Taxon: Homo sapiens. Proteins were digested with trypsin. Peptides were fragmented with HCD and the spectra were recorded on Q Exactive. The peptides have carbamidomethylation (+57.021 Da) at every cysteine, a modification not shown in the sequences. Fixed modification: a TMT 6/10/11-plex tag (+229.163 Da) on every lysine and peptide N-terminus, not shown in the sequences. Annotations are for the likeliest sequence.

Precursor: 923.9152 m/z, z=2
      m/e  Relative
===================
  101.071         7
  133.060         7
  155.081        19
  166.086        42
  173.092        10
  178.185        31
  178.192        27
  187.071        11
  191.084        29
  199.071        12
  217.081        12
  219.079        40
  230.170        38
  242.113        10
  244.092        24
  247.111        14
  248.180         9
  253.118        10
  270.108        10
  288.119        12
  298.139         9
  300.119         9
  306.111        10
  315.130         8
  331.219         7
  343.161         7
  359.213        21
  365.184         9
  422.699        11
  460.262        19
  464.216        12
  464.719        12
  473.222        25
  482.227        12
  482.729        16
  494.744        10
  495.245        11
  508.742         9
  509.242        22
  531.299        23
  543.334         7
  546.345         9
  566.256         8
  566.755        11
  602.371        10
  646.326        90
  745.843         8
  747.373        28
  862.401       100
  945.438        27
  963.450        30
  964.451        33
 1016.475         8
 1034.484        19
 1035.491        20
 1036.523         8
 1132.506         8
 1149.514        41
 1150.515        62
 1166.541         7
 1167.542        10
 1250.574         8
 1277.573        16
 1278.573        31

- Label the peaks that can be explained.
  y1+	166.09
y2+	253.12
b1+	359.21
b2+	460.26
b3+	531.30
b4+	646.33
b5+	747.37
b6+	862.40
b7+	963.45
b8+	1034.48
b9+	1149.51
b10+	1277.57
b7-H2O+	945.44
b8-H2O+	1016.48
a1+	331.22
internal TAD-H2O	270.11
internal TAD	288.12
internal M(+15.99)AS	306.11
internal ADQ	315.13
internal DQV	343.16
imm(Q)	101.07
whole tag	230.17
b7+ isotope	964.45
b8+ isotope	1035.49

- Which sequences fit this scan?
  ETADTDTADQVM(+15.99)ASF, probability 99%

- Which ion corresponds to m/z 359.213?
  That's b1+ at m/z 359.213, in other words the first residue (E), charge 1+.

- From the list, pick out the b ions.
  b1, b2, b3, b4, b5, b6, b7, b8, b9 and b10.